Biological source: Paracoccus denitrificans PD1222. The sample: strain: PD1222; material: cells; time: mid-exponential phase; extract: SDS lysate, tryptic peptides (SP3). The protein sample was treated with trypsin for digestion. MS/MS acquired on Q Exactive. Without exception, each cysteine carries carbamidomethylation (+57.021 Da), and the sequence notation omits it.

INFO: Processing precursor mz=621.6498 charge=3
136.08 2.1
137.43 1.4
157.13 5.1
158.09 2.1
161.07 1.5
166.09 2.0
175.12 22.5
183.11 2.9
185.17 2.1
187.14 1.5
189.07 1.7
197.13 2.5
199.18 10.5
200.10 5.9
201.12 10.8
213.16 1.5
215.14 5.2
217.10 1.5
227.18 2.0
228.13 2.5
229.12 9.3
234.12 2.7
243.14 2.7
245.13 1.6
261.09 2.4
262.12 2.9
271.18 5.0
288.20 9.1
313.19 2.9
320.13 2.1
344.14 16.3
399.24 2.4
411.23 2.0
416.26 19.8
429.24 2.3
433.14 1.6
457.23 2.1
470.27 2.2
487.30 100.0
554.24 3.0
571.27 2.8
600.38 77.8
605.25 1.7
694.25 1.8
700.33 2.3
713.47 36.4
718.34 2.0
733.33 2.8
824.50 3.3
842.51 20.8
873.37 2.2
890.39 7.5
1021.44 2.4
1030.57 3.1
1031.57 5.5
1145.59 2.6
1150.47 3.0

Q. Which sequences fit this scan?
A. LDDINFDGMELIAQIR
Confidence in the match: 99%

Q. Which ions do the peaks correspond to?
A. 175.12: y1 +R; 288.20: y2 +I; 416.26: y3 +Q; 487.30: y4 +A; 600.38: y5 +I; 713.47: y6 +L; 842.51: y7 +E; 1030.57: y9 +GM; 1145.59: y10 +D; 229.12: b2 +LD; 344.14: b3 +D; 457.23: b4 +I; 571.27: b5 +N; 718.34: b6 +F; 890.39: b8 +DG; 1150.47: b10 +ME; 158.09: y1-17; 271.18: y2-17; 399.24: y3-17; 470.27: y4-17; 824.50: y7-18; 554.24: b5-17; 700.33: b6-18; 873.37: b8-17; 201.12: a2; 429.24: a4; 161.07: int(GM-28); 189.07: int(GM); 199.18: int(LI-28); 200.10: int(AQ); 215.14: int(EL-28); 227.18: int(LI); 228.13: int(IN); 234.12: int(NF-28); 243.14: int(EL); 261.09: int(ME); 262.12: int(NF); 313.19: int(IAQ); 320.13: int(FDG); 433.14: int(DGME)